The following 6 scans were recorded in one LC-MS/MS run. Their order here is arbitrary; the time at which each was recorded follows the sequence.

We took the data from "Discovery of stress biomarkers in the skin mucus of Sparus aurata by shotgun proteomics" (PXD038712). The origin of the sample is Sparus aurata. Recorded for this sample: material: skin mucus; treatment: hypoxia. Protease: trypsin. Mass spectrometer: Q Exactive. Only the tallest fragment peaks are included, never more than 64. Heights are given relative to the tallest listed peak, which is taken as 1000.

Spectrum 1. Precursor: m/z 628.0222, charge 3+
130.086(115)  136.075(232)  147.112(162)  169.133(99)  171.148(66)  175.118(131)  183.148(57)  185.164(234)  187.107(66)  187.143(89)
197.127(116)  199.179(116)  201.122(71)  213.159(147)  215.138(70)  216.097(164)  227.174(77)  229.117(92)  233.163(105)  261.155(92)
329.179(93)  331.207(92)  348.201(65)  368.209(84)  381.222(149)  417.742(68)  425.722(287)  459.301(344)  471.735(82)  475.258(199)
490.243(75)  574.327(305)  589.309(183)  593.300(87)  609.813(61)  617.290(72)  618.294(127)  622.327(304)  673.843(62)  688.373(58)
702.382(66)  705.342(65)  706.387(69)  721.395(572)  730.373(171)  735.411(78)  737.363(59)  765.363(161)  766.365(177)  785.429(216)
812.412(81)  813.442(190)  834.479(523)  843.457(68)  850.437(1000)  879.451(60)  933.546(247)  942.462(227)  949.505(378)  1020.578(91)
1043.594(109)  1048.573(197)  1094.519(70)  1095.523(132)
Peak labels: b(8) = 850.44, y(6) = 721.40, y(7) = 834.48, b(9) = 949.51, y(4) = 459.30, y(5) = 574.33, b(6) = 622.33, b(8)^2 = 425.72, y(8) = 933.55, int VI-CO = 185.16, b(9)^2 = 475.26, b(10) = 1048.57, y(1) = 147.11, int VI = 213.16, y(1)-NH3 = 130.09, int LD = 229.12, a(10) = 1020.58, b(7)^2 = 368.21, b(7) = 735.41, int LD-CO = 201.12, y(7)^2 = 417.74
What it could be:
* AREPPALDVVIFDGVRK | 99%
Apparently also in the isolation window: LPAGEYVIVPSTFEPHK (3+, m/z 628.67): y(3) = 381.22, b(7) = 730.37, b(8) = 843.46, y(8) = 942.46
tR = 104.5 min

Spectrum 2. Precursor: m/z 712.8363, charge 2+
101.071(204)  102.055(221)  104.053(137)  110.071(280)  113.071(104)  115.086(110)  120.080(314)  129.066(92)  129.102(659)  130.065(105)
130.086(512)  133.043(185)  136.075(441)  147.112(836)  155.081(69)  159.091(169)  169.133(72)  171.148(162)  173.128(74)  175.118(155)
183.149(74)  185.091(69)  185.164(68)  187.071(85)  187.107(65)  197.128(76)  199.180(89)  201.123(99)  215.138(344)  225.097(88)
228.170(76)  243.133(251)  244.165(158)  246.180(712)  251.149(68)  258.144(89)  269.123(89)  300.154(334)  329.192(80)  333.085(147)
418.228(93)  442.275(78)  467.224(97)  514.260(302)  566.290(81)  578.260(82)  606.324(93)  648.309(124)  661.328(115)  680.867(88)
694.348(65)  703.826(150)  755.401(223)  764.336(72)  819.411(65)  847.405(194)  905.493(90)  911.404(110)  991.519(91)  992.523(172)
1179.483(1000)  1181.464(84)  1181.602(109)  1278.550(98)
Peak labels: b(9) = 1179.48, y(1) = 147.11, y(2) = 246.18, y(1)-H2O = 129.10, y(1)-NH3 = 130.09, imm. F = 120.08, b(4) = 514.26, a(1) = 102.06, b(6) = 847.41, imm. C(cam) = 133.04, imm. W = 159.09, parent-H2O^2 = 703.83, int C(cam)GD = 333.09, y(10)^2 = 648.31, b(5) = 661.33, y(7) = 911.40, b(10) = 1278.55, y(4) = 418.23, b(2)-NH3 = 269.12, y(5) = 578.26, y(2)-H2O = 228.17, y(6) = 764.34, a(6) = 819.41
What it could be:
* ERLDFWC(cam)GDVK | 99%
tR = 86.8 min

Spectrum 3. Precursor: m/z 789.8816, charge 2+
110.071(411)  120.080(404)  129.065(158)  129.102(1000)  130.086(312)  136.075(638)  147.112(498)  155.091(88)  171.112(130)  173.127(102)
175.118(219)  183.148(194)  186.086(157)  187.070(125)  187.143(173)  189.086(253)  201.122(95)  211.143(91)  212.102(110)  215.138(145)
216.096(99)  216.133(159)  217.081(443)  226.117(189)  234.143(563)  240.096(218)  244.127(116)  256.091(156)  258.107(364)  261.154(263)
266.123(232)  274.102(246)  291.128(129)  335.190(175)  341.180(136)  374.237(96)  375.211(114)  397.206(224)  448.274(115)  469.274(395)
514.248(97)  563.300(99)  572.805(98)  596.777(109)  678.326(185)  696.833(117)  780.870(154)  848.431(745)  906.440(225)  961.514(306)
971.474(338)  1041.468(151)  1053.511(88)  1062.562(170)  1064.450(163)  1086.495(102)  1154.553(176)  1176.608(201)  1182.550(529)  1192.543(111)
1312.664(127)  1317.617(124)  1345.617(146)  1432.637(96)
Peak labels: y(1)-H2O = 129.10, imm. Y = 136.08, y(2) = 234.14, b(10) = 1182.55, y(1) = 147.11, imm. F = 120.08, y(1)-NH3 = 130.09, b(8) = 906.44, y(3) = 397.21, a(10) = 1154.55, y(2)-H2O = 216.13, parent-H2O^2 = 780.87, b(11) = 1345.62, a(11) = 1317.62, b(3) = 375.21, b(12) = 1432.64, b(9) = 1053.51
What it could be:
* FARPGTFEFEYSK | 95%
tR = 78.3 min

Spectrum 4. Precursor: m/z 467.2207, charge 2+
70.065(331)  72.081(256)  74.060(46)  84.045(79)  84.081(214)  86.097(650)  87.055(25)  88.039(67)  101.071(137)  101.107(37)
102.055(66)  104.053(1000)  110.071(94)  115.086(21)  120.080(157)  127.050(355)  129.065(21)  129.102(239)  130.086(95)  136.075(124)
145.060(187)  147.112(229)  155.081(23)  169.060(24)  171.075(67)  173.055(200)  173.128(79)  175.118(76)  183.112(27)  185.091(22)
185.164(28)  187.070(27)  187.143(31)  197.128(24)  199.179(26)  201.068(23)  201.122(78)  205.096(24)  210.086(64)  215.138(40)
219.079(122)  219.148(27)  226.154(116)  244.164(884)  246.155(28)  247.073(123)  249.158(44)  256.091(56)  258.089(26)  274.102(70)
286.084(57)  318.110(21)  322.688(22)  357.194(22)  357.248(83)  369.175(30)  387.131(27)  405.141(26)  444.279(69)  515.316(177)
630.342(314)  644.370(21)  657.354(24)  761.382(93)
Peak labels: imm. M = 104.05, y(2) = 244.16, imm. L/I = 86.10, imm. P = 70.07, y(6) = 630.34, y(1)-H2O = 129.10, y(1) = 147.11, imm. K-NH3 = 84.08, b(2) = 173.06, a(2) = 145.06, y(5) = 515.32, int DM = 247.07, int DM-CO = 219.08, y(2)-H2O = 226.15, y(1)-NH3 = 130.09, y(7) = 761.38, y(3) = 357.25, int SL-CO = 173.13, int SL = 201.12, int DAS = 274.10, y(4) = 444.28, imm. D = 88.04, b(3)-H2O = 286.08, int DAS-H2O = 256.09, y(5)-H2O^2 = 249.16, imm. K = 101.11, int SL-H2O = 183.11, int DA = 187.07, int MDAS = 405.14, int MDA = 318.11
What it could be:
* GDMDASLPK | 99%
tR = 37.2 min

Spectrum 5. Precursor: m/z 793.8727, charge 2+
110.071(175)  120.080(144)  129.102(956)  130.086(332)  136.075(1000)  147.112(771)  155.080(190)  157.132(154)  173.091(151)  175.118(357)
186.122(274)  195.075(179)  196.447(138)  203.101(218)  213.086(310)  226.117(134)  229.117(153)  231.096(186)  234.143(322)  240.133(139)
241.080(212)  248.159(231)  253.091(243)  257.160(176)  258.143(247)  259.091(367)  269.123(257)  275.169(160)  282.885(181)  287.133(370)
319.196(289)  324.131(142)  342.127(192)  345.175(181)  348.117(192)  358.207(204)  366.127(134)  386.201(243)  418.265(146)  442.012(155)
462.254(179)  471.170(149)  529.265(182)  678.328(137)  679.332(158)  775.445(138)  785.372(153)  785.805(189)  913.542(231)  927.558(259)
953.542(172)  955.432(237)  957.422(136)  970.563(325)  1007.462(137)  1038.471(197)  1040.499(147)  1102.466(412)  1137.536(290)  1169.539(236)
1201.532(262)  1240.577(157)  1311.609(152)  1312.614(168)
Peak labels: imm. Y = 136.08, y(1)-H2O = 129.10, y(1) = 147.11, y(9) = 1102.47, b(3) = 287.13, y(1)-NH3 = 130.09, y(2) = 234.14, y(10)-CH4SO = 1137.54, y(10) = 1201.53, b(3)-H2O = 269.12, b(4) = 386.20, y(8) = 955.43, a(4) = 358.21, y(9)-CH4SO = 1038.47, b(2)-H2O = 155.08, y(3)-H2O = 345.18, y(4) = 462.25, b(2) = 173.09, y(6) = 678.33
What it could be:
* ATNVVM(ox)NYSEVESK | 99%
tR = 44.6 min

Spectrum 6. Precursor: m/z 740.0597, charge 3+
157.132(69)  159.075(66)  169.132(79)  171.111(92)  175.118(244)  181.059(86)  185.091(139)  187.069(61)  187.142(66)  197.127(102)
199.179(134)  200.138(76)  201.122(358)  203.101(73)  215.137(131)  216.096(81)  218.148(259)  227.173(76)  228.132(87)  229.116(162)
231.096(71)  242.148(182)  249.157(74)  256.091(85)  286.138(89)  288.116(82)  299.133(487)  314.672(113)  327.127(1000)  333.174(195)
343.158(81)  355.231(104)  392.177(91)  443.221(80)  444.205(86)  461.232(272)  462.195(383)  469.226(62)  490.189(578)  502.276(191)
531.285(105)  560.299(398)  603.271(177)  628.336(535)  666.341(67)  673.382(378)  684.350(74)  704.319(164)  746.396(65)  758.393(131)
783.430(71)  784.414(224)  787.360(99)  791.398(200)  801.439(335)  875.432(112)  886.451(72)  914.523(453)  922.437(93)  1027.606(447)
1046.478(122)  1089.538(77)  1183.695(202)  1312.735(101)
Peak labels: b(4) = 327.13, b(5) = 490.19, a(4) = 299.13, y(8) = 914.52, y(9) = 1027.61, y(5) = 560.30, a(5) = 462.20, y(6) = 673.38, y(2)-NH3 = 201.12, y(7) = 801.44, y(4) = 461.23, y(2) = 218.15, y(7)-NH3 = 784.41, y(11) = 1183.70, y(3) = 333.17, int LQ = 242.15, b(6) = 603.27, b(7) = 704.32, int TT-H2O = 185.09, int LL-CO = 199.18, int LT = 215.14, int LLQ = 355.23, int LT-H2O = 197.13, y(12) = 1312.74, b(8)-H2O = 787.36, int EGV = 286.14, int VQ = 228.13, b(2)-H2O = 181.06, y(4)-NH3 = 444.21, b(3) = 256.09, int TEG = 288.12, int VQD = 343.16, int SGA = 216.10, y(4)-H2O = 443.22, int LL = 227.17, y(2)-H2O = 200.14, int TT = 203.10, y(7)-H2O = 783.43, int TE = 231.10, int EG-CO = 159.08, int LT-CO = 187.14, int EG = 187.07
What it could be:
* (pyro)-QSGAYLTTTEGVLLQLVQDAK | 99%
Apparently also in the isolation window: DLYANTVLSGGTTMYPGIADR (3+, m/z 739.03): y(1) = 175.12, b(2) = 229.12, b(3) = 392.18, y(5) = 531.29, y(6) = 628.34, y(7) = 791.40, y(8) = 922.44
tR = 154.8 min